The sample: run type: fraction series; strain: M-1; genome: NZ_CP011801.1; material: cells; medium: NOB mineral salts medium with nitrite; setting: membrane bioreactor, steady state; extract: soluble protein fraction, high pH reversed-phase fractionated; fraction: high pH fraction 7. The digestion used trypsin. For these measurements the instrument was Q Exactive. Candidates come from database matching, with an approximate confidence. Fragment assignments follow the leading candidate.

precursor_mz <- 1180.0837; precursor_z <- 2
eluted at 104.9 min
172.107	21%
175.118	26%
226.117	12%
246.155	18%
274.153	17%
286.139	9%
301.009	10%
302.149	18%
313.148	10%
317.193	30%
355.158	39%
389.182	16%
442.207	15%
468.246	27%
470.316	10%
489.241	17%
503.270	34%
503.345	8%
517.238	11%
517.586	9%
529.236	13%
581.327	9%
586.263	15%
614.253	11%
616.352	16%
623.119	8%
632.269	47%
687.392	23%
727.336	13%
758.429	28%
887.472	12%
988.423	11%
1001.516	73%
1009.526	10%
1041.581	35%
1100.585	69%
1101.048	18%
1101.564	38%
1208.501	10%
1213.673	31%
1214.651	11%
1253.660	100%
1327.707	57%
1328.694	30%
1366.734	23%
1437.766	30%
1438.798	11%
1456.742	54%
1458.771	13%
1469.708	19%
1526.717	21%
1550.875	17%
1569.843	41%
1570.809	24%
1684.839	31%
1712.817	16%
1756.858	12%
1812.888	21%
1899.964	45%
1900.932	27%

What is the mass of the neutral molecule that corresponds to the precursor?
Mass (neutral) 2358.153 Da, computed as (m/z − 1.00728) × 2.

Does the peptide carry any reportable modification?
No modification to report.

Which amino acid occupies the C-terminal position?
It is arginine (R).

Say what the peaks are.
y1: 175.118
y2: 246.155
PGF internal: 302.149
b4: 313.148
y3: 317.193
PGFS internal: 389.182
b5-18: 442.207
y4: 503.270
PGFSGA internal: 517.238
b6-18: 529.236
b7-18: 586.263
y5: 616.352
y6: 687.392
y7: 758.429
y8: 887.472
y9: 1001.516
y10: 1100.585
y21^2+: 1101.048
y11: 1213.673
y12: 1327.707
y13: 1456.742
y14: 1569.843
y15: 1684.839
y17: 1812.888
y18: 1899.964

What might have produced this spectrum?
GTPGFSGADLENLVNEAALWAAR
Confidence: near certain, 99%
Other possibilities: nothing close
Likely interfering peptide: LGDISYWGPEAEFFIFDQAR (2+, m/z 1181.05): b3 286.139, y4 489.241, y12 1469.708, y13 1526.717